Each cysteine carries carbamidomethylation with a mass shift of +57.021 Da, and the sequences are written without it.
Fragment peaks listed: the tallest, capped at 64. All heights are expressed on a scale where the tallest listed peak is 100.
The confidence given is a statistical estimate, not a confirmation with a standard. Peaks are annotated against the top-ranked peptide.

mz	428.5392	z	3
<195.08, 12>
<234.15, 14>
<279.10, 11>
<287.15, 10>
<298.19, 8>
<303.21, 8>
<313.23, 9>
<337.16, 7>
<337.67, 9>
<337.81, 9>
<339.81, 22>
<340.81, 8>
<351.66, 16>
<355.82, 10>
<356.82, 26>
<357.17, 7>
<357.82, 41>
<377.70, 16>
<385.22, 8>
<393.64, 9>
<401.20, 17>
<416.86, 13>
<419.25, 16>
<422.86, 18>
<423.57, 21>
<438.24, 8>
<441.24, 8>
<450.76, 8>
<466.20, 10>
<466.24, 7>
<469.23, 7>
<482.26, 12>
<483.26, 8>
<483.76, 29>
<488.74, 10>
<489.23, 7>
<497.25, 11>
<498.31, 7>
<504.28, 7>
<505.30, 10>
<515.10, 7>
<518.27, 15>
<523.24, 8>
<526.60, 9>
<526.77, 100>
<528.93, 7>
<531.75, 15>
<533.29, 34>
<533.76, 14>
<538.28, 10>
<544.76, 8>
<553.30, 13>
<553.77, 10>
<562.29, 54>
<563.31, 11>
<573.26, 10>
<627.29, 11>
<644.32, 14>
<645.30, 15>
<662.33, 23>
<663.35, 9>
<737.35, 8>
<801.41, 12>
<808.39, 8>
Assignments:
m/z 526.77: y8++
m/z 562.29: y9++
m/z 533.29: y4
m/z 662.33: y5
m/z 422.86: prec-NH3+++
m/z 401.20: y6-NH3++
m/z 419.25: y3
m/z 645.30: y5-NH3
m/z 644.32: y5-H2O
m/z 801.41: y6-NH3
m/z 553.77: y9-NH3++
m/z 483.26: y7++
Interpretation: CASFRENMLR
P(correct): 99%
PTMs: only the fixed ones | Elemental formula: C52H86N18O16S2 | Calculated mass: 1282.5911 Da | Precursor error: +3.7 ppm | Share of listed intensity explained: 35% | Cleavages seen: 6 of 9 | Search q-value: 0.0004

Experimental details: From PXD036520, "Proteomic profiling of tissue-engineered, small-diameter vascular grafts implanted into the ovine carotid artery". In terms of species, the sample is from Ovis aries. The digesting enzyme was trypsin. Instrument = timsTOF Pro.